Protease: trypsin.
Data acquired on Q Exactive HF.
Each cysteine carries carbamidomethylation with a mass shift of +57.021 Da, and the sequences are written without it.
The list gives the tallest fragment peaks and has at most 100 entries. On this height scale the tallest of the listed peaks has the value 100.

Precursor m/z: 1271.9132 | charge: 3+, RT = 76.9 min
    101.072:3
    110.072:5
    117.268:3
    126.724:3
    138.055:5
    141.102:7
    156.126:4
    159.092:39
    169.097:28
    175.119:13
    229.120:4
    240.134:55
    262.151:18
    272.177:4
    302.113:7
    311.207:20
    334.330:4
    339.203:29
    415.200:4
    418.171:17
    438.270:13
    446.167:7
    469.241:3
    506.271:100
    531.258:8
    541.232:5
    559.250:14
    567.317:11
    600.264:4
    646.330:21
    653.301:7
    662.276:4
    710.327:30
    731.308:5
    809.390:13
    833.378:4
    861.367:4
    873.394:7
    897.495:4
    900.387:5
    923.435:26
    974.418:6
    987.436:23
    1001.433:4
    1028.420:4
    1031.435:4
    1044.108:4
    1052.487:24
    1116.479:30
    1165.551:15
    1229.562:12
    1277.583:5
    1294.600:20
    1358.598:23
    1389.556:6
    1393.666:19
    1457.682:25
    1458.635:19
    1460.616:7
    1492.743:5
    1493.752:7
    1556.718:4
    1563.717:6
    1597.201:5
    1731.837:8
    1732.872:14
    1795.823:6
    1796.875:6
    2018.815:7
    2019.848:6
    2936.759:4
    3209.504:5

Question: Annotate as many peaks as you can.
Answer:
  175.119 y1 +R
  262.151 y2 +S
  506.271 y4 +PF
  653.301 y5 +M(+15.99)
  710.327 y6 +G
  873.394 y7 +Y
  987.436 y8 +N
  1116.479 y9 +E
  1229.562 y10 +L
  1358.598 y11 +E
  1457.682 y12 +V
  1556.718 y13 +V
  446.167 b4
  559.250 b5 +L
  731.308 b7 +GD
  1458.635 b13
  974.418 b17++
  646.330 y6-CH4SO
  809.390 y7-CH4SO
  923.435 y8-CH4SO
  1052.487 y9-CH4SO
  1294.600 y11-CH4SO
  1492.743 y13-CH4SO
  541.232 b5-H2O
  1001.433 b18-NH3++
  418.171 a4
  531.258 a5
  141.102 internal-AP-CO
  169.097 internal-AP
  229.120 internal-VE
  240.134 internal-APA
  302.113 internal-DW
  339.203 internal-PAAV
  415.200 internal-DWL
  438.270 internal-PAAVV
  567.317 internal-PAAVVE
  101.072 immonium Q
  110.072 immonium H
  159.092 immonium W
  1493.752 y13-CH4SO isotope

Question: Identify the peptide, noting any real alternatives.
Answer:
* GSDWLGDQDAIHYMTEQAPAAVVELENYGM(+15.99)PFSR: 99%

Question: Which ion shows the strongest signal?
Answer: At m/z 506.271 the ion is y4, which denotes the last 4 residues (PFSR), charge 1+.